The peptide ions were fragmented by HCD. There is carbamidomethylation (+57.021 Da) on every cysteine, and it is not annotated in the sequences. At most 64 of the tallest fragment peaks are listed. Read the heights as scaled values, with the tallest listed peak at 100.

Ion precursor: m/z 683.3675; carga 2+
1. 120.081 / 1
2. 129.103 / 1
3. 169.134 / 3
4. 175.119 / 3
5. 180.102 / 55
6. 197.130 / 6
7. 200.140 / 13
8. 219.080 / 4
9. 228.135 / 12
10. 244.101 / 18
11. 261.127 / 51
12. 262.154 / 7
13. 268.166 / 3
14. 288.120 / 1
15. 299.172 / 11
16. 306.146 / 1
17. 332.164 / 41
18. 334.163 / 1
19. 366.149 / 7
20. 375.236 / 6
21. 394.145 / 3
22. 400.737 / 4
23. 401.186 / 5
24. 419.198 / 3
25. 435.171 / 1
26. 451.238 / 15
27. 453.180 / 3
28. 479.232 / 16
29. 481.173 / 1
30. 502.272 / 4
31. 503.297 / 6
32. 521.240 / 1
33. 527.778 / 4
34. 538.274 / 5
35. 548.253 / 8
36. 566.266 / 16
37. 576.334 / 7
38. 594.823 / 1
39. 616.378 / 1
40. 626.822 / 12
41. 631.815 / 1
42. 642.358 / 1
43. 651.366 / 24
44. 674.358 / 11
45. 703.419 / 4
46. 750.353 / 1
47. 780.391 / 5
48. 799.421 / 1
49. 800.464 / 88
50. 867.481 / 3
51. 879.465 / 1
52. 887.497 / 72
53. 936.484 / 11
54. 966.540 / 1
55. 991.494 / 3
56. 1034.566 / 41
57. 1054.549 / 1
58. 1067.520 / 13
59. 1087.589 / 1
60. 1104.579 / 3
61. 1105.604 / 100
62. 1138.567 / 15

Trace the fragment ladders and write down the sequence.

Precursor neutral mass is 1364.720 Da (m/z 683.3675, charge state 2+).

Reading the y ions from the C-terminus, with water plus a proton (19.018) as the start:
y1 175.119: +156.101 = R
y2 262.154: +87.035 = S
y3 375.236: +113.082 = L/I
y4 503.297: +128.061 = Q
y5 616.378: +113.081 = L/I
y6 703.419: +87.041 = S
y7 800.464: +97.045 = P
y8 887.497: +87.033 = S
y9 1034.566: +147.069 = F
y10 1105.604: +71.038 = A
Whole peptide (MH+) minus the last y ion: 260.12 = a gap that fits L/I + M(+15.99), or P + Y (order open)

From the N-terminus, the b series, with one proton (1.007) as its origin:
b2 261.127: +260.120 = a gap that fits L/I + M(+15.99), or P + Y (order open)
b3 332.164: +71.037 = A
b4 479.232: +147.068 = F
b5 566.266: +87.034 = S
b7 750.353: +184.087 = a gap that fits P + S (order open)
b9 991.494: +241.141 = a gap that fits L/I + Q (order open)
b10 1104.579: +113.085 = L/I
Gap from the last b ion to MH+ - H2O: 243.14 = a gap that fits D + K, or R + S (order open)

Combined: {260.120}AFSPSLQLSR. These steps give only the mass of each gap. Each L may be isoleucine.

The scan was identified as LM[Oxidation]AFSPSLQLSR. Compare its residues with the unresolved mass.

260.120 Da is LM[Oxidation], whose residues add up to 260.119.
Its calculated mass is 1364.712 Da, and the precursor gives 1364.720.

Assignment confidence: very strong, 99%
Peak assignments: immonium F 120.081; y1 175.119; b2-CH4SO 197.130; int M[Oxidation]A 219.080; b2 261.127; y2 262.154; b3-CH4SO 268.166; int AFS 306.146; b3 332.164; int M[Oxidation]AF 366.149; y3 375.236; y7 2+ 400.737; a4 451.238; int M[Oxidation]AFS 453.180; b4 479.232; y4 503.297; a5 538.274; b5-H2O 548.253; b5 566.266; y11-CH4SO 2+ 594.823; y5 616.378; y11 2+ 626.822; precursor-CH4SO 2+ 651.366; precursor-H2O 2+ 674.358; y6 703.419; b7 750.353; y7 800.464; y8 887.497; b9 991.494; y9 1034.566; y10-H2O 1087.589; b10 1104.579; y10 1105.604